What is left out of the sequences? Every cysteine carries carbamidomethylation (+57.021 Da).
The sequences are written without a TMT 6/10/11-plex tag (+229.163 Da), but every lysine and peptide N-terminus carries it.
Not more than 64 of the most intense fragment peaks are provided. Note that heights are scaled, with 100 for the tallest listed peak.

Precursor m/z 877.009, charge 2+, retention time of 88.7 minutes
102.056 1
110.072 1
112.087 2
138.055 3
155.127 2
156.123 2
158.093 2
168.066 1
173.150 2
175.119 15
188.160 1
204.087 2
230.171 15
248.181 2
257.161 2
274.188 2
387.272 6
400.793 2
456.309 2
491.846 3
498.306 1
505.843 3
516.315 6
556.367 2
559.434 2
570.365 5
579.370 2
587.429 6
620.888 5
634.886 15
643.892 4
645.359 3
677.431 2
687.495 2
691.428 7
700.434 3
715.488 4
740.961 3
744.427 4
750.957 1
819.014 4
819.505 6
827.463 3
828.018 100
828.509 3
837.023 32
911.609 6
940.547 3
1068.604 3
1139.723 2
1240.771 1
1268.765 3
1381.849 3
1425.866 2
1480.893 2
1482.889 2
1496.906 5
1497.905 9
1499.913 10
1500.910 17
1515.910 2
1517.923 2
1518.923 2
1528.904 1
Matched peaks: 175.119 y1, 274.188 y2, 387.272 y3, 516.315 y4, 645.359 y5, 744.427 y6, 587.429 b1, 715.488 b2, 158.093 y1-NH3, 257.161 y2-NH3, 498.306 y4-H2O, 827.463 y7-H3PO4, 940.547 y8-H3PO4, 1068.604 y9-H3PO4, 911.609 b4-H3PO4, 505.843 b5-H3PO4++, 1139.723 b6-H3PO4, 570.365 b6-H3PO4++, 1268.765 b7-H3PO4, 634.886 b7-H3PO4++, 1381.849 b8-H3PO4, 691.428 b8-H3PO4++, 740.961 b9-H3PO4++, 559.434 a1, 687.495 a2, 828.018 prec-H3PO4++, 102.056 E immonium, 112.087 R-NH3 immonium, 230.171 whole tag
Proposed peptide: KQIT[+79.9663]VEELVR, firm, 99%
Formula: C69[13C]8H136N17[15N]2O24P
Theoretical neutral mass: 1751.9952 Da
Bond coverage: 8 of 9
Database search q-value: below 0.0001
Source protein: Plectin (Plec, Q9QXS1)
Protein positions: 4034-4043
Observed mass: 1752.003 Da

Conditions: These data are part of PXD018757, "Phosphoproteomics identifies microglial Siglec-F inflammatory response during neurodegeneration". organism=Mus musculus. Recorded for this sample: method: TMT labelled, phosphopeptide enrichment, LC-MS/MS. Protease: trypsin. Fragmentation by HCD.